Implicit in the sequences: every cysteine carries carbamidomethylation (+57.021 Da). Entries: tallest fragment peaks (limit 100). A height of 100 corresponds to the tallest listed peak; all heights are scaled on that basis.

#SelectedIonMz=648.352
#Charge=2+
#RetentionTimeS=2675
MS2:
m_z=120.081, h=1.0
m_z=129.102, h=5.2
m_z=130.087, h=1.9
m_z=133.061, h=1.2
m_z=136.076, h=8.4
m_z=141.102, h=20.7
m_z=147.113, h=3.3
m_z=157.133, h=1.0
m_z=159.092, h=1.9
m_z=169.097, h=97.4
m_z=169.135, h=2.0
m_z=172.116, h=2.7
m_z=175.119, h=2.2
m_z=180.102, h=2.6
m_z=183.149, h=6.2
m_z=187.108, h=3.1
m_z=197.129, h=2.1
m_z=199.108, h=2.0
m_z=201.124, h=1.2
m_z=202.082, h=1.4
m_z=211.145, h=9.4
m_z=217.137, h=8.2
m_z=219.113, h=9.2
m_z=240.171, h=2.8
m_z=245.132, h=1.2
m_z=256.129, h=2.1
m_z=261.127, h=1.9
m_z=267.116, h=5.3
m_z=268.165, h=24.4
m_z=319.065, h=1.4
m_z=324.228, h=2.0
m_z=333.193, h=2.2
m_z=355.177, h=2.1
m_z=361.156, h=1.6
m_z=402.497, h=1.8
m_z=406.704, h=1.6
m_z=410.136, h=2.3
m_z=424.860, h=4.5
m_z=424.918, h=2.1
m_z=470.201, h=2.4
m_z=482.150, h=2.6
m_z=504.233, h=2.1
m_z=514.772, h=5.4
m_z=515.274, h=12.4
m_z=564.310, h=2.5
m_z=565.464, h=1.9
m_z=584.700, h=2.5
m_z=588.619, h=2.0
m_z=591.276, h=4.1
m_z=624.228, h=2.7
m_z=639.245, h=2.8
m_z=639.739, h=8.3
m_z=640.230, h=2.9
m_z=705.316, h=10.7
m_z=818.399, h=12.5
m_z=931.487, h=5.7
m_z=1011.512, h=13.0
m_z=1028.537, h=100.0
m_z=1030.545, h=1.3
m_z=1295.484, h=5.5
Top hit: PAVPLLNSNNEK
ID confidence: secure
Next best: none
PTMs: none; Chemical formula: C56H94N16O19; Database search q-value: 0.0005; Protein match: Platelet endothelial cell adhesion molecule (PECAM1, P16284); Taxon: Homo sapiens; Residues whose order the peaks leave open: P1-A2, S8-E11
Peak annotations:
129.102: y1-H2O
130.087: y1-NH3
141.102: a2
147.113: y1
169.097: b2
169.135: VP-CO internal
183.149: PL-CO internal
197.129: VP internal
202.082: NS internal
211.145: PL internal
240.171: a3
268.165: b3
324.228: PLL internal
514.772: y9 2+
564.310: y10 2+
591.276: y5
705.316: y6
818.399: y7
931.487: y8
1011.512: y9-NH3
1028.537: y9

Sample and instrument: The study's record names Homo sapiens and Mus musculus. The sample was digested using trypsin. Acquisition was done on Q Exactive.